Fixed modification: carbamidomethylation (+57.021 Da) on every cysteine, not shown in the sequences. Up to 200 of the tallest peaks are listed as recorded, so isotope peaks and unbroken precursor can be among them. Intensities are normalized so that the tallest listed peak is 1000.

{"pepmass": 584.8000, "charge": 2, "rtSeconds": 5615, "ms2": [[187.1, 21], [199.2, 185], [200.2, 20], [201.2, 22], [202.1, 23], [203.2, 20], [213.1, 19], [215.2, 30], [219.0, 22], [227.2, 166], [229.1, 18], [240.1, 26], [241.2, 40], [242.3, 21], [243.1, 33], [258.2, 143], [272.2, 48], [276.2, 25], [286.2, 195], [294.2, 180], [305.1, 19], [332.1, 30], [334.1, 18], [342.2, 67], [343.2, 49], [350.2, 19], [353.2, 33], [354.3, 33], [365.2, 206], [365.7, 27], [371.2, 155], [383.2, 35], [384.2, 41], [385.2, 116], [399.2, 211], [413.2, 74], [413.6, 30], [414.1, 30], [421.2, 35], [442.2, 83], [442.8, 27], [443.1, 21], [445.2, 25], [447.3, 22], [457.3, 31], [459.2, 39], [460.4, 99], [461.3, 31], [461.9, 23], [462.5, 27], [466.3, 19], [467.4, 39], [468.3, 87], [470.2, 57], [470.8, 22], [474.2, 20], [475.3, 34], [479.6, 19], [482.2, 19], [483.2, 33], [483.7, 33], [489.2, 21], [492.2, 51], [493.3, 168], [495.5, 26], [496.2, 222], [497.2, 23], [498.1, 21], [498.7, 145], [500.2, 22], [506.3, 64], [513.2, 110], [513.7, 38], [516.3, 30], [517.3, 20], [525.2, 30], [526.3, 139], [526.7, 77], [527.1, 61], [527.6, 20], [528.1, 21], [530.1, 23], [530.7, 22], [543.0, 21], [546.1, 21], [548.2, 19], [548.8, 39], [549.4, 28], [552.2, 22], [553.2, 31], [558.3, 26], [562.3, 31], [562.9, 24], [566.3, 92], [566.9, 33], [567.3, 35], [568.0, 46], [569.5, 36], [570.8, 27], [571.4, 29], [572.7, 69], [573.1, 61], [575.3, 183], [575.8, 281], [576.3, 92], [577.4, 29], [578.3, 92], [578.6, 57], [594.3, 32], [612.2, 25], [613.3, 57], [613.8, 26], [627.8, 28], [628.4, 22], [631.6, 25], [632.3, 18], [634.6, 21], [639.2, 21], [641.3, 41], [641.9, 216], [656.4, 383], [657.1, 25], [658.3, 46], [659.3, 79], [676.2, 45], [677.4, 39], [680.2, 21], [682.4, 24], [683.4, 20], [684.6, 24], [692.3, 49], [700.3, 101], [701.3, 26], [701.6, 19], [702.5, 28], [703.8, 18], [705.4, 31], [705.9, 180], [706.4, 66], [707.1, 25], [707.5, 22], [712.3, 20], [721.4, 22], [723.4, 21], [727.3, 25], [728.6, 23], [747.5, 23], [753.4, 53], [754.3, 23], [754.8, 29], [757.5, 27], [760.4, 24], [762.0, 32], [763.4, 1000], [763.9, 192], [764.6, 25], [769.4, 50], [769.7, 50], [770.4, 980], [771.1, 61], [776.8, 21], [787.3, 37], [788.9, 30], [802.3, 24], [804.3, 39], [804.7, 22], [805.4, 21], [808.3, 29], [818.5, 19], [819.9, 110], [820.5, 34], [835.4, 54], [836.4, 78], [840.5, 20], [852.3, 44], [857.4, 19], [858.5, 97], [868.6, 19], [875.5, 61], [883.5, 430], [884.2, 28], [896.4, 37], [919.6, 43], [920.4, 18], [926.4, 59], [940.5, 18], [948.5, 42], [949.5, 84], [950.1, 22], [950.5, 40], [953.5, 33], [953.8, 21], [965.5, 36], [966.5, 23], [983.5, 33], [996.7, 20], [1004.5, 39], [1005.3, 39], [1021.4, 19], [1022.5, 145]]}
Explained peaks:
294.2  y2+
365.2  y3+
493.3  y4+
656.4  y5+
770.4  y6+
883.5  y7+
442.2  y7++
498.7  y8++
286.2  b3+
399.2  b4+
513.2  b5+
875.5  b8+
1022.5  b9+
496.2  b5-NH3+
659.3  b6-NH3+
787.3  b7-NH3+
858.5  b8-NH3+
1004.5  b9-H2O+
258.2  a3+
371.2  a4+
575.8  prec-H2O++
497.2  b5-NH3+ isotope
Top candidate: N(deam)GLLNYQAFK
Assignment confidence: very strong
Elemental formula: C54H81N13O16
Mass error: -6.0 ppm
Bond coverage: 8 of 9
Precursor neutral mass: 1167.585 Da

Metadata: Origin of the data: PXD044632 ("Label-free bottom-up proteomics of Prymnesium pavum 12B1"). The sample comes from Prymnesium parvum. The sample: strain: 12B1; material: lyophilized cell pellet; extract: tryptic peptides (urea/SDS lysate). Digestion of the proteins employed trypsin. Precursors were fragmented using CID; instrument: Orbitrap Fusion. Fragment tolerance: 0.5 m/z.